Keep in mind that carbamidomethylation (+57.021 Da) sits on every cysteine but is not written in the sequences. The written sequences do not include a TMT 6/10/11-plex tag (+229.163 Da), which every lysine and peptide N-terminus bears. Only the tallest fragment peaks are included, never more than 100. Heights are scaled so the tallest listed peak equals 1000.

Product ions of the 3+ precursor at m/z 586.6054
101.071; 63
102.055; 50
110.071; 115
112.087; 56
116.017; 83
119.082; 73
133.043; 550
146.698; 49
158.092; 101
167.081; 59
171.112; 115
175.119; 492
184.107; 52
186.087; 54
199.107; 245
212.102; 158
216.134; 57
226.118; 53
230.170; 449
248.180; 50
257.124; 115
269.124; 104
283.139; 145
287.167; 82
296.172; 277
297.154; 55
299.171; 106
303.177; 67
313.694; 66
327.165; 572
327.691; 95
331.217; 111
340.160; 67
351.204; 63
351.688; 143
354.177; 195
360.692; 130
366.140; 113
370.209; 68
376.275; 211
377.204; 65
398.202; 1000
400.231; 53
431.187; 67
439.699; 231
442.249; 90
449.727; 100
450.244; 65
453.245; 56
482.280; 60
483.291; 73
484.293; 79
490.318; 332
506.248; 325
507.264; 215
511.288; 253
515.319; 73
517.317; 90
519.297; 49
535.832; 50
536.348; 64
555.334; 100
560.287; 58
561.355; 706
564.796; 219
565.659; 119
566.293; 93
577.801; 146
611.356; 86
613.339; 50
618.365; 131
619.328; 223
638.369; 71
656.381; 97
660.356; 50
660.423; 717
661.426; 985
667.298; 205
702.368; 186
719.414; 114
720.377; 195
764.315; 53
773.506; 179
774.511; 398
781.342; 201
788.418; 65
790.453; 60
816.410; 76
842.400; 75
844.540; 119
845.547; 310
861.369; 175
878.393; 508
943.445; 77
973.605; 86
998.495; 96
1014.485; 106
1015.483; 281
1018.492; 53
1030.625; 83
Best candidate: M(+15.99)EITCPNCGFQR 0.99
Mods: oxidation on M1
Molecular formula: C69[13C]4H117N20[15N]O23S3
Calculated monoisotopic mass: 1756.7898 Da
Precursor mass error: +2.6 ppm
Cleavages seen: 11 of 11
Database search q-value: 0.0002
Taxon: Oceanidesulfovibrio marinus
Precursor neutral mass: 1756.794 Da
Fragment matches: y(1) at 175.119; y(2) at 303.177; y(3) at 450.244; y(4) at 507.264; y(5) at 667.298; y(6) at 781.342; y(7) at 878.393; y(7)^2+ at 439.699; b(1) at 377.204; b(2) at 506.248; b(3) at 619.328; b(4) at 720.377; y(1)-NH3 at 158.092; y(6)-NH3 at 764.315; y(7)-NH3 at 861.369; y(7)-NH3^2+ at 431.187; b(2)-CH4SO at 442.249; b(3)-CH4SO at 555.334; b(4)-CH4SO at 656.381; b(4)-H2O at 702.368; b(5)-CH4SO at 816.410; immonium Q at 101.071; immonium E at 102.055; immonium R-NH3 at 112.087; immonium C(cam) at 133.043; whole tag at 230.170

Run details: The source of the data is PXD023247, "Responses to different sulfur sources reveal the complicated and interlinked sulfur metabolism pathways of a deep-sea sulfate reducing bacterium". The specimen is from Oceanidesulfovibrio marinus. The sample: run type: fraction series; strain: CS1; material: cells. The protease used was trypsin. The fragmentation method was HCD, and the measurements were made on Q Exactive Plus.